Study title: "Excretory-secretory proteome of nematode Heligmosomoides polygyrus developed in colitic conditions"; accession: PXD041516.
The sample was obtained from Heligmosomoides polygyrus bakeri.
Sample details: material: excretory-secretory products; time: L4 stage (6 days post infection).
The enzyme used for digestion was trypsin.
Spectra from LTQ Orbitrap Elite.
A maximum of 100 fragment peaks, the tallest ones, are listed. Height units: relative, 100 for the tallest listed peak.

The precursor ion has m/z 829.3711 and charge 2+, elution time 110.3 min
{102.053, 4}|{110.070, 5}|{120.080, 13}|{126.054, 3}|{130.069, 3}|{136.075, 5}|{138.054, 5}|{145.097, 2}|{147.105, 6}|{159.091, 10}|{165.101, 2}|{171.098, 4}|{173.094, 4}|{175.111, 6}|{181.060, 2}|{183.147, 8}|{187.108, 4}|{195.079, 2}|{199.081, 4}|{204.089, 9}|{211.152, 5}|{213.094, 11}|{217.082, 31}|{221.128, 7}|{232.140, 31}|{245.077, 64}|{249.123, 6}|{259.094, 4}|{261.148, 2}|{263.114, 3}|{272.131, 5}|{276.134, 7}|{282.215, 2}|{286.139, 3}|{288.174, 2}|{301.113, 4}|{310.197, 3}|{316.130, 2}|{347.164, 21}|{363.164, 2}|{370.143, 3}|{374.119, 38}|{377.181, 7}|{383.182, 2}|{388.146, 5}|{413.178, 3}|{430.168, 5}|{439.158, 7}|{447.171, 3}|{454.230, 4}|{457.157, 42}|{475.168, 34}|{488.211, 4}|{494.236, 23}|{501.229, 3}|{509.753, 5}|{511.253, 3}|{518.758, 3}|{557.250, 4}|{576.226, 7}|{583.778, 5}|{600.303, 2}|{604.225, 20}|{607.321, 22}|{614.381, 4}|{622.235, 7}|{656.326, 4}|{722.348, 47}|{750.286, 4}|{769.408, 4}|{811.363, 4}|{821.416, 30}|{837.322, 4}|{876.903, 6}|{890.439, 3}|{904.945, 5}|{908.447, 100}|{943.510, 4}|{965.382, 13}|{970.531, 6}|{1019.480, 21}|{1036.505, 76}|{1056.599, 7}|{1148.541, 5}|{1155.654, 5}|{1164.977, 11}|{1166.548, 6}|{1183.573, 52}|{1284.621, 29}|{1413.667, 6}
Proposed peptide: DEETFQSVDLFDGR
Estimated confidence: very strong
Modified residues: none | Elemental formula: C71H104N18O28 | Intensity explained: 75% | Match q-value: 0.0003 | From protein: Calponin-homology (CH) domain-containing protein (HPBE_LOCUS354, A0A183F2J2) | Neutral mass: 1656.728 Da | Residues whose order the peaks leave open: D1-E2, G13-R14
Fragment matches:
mz,ion
120.080,imm(F)
187.108,internal SV
217.082,a2
221.128,internal TF-CO
232.140,y2
245.077,b2
249.123,internal TF
259.094,internal EE
276.134,internal FQ
347.164,y3
363.164,internal FQS
374.119,b3
377.181,internal TFQ
447.171,a4
457.157,b4-H2O
475.168,b4
494.236,y4
509.753,y9-H2O++
518.758,y9++
583.778,y10-NH3++
604.225,b5-H2O
607.321,y5
622.235,b5
722.348,y6
821.416,y7
837.322,b7
890.439,y8-H2O
908.447,y8
1019.480,y9-NH3
1036.505,y9
1166.548,y10-NH3
1183.573,y10
1284.621,y11
1413.667,y12